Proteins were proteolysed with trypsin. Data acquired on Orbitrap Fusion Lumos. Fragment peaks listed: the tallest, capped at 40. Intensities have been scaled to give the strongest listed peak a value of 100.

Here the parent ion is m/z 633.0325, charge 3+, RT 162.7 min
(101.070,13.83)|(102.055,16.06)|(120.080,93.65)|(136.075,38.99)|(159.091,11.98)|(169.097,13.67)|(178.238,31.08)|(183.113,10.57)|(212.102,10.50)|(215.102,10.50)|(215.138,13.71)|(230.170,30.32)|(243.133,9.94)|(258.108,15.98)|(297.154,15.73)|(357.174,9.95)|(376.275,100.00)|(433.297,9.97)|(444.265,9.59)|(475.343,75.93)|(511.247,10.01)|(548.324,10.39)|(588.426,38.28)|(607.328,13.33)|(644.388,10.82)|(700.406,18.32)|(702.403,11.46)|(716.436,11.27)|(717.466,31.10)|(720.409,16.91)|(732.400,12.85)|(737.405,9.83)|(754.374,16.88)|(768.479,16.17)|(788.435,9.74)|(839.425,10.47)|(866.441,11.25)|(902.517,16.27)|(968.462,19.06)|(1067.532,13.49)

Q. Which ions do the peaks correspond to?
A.
  101.070 Imm-Q
  102.055 Imm-E
  215.102 b2
  230.170 intact tag
  297.154 int PAQ
  357.174 int VQE
  376.275 y1
  475.343 y2
  511.247 b5
  588.426 y3
  717.466 y4
  839.425 b8
  968.462 b9
  1067.532 b10

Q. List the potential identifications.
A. VDPAQTVQEVLELVK[+229.1629], confident

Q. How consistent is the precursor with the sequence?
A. Calculated m/z: 633.0330; error: -0.7 ppm.

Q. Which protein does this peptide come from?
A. Peptidase M20 dimerisation domain-containing protein (PM20D1, A0ABI7XTH0), residues 365 to 379.